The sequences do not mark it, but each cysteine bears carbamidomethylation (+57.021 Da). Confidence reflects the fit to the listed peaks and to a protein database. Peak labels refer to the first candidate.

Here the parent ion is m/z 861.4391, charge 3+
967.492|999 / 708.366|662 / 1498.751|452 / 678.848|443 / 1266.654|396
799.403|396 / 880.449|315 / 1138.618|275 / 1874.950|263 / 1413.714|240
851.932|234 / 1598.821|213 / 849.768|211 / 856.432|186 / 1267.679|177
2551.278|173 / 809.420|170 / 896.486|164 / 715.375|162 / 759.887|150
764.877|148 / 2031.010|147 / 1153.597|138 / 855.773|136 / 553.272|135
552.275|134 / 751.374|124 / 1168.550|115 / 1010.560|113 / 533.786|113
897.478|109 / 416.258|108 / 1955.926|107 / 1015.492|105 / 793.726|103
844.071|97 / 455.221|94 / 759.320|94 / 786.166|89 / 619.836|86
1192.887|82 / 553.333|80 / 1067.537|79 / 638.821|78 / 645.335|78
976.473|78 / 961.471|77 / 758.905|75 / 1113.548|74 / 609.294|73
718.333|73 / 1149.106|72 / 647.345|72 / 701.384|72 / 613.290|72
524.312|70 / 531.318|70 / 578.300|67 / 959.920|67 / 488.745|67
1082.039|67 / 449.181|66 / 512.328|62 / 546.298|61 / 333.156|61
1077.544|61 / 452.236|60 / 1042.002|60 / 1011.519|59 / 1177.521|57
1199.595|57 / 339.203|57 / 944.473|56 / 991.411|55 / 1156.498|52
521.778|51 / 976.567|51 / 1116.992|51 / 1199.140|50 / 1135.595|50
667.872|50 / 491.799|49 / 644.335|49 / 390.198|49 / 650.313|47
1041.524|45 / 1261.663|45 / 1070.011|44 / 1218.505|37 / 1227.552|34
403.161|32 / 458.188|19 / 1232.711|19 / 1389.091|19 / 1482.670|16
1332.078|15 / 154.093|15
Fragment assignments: 416.258 is y3 +LQR | 708.366 is y5 +YE | 809.420 is y6 +T | 880.449 is y7 +A | 967.492 is y8 +S | 533.786 is y9^2 +V | 1153.597 is y10 +S | 512.328 is b4 | 896.486 is b8 | 1138.618 is b10 +IE | 1266.654 is b11 +Q | 715.375 is b12^2 +Y | 851.932 is b15^2 +SVS | 1874.950 is b17 +AT | 1135.595 is y10-H2O | 650.313 is y11-NH3^2 | 1955.926 is y17-H2O | 1498.751 is b13-H2O | 1598.821 is b14-NH3 | 799.403 is b14-H2O^2 | 855.773 is prec-NH3^3
Interpretation: LELRPTGEIEQYSVSATYELQR
Estimated probability: 0.99
Lower-ranked matches: none
Theoretical neutral mass: 2581.3024 Da; Precursor mass error: -2.7 ppm; Matched intensity: 46%; Backbone bonds with an ion: 11 of 21; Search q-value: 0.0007; Source protein: Apolipoprotein B-100 (APOB, P04114); Residues: 1003-1024; Organism: Homo sapiens; Precursor neutral mass: 2581.295 Da

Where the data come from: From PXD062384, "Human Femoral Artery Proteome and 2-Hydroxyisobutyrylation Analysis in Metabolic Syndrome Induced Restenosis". The sample analysed here came from Homo sapiens. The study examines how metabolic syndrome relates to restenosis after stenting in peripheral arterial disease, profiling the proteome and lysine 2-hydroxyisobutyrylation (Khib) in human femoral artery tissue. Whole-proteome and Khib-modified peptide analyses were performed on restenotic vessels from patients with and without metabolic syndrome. The protease here was trypsin. Instrument: timsTOF Pro. Multiply charged fragments may be listed at their singly charged m/z, since the data were charge-deconvoluted.